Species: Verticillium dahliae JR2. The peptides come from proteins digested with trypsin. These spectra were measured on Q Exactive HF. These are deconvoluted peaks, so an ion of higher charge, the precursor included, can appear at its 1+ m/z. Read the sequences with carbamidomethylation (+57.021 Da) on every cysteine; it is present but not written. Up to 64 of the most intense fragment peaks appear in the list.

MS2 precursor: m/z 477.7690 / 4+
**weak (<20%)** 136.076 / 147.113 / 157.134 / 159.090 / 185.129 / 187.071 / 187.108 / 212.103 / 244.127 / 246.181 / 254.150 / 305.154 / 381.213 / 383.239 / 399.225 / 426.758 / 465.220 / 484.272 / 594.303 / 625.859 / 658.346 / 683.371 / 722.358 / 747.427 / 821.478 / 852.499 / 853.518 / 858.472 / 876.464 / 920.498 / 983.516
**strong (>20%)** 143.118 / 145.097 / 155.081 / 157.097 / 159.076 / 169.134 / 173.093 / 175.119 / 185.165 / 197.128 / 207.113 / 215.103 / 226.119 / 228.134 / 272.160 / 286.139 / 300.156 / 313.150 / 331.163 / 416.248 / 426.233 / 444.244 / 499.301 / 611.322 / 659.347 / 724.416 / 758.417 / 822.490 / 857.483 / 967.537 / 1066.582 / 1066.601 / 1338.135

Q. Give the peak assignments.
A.
147.11,y1
246.18,y2
383.24,y3
611.32,y5
724.42,y6
852.50,y7
426.76,y7 2+
967.54,y8
484.27,y8 2+
1066.60,y9
625.86,y11 2+
683.37,y12 2+
173.09,b2
331.16,b4
444.24,b5
658.35,b7
594.30,y5-NH3
155.08,b2-H2O
313.15,b4-H2O
426.23,b5-H2O
145.10,a2
416.25,a5
254.15,int(TGI-H2O)
272.16,int(TGI)
286.14,int(VDA)
300.16,int(DAL)
399.23,int(IVDA)
465.22,int(NNHV)

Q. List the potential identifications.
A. TATGIVDALVDKINNHVK (99%)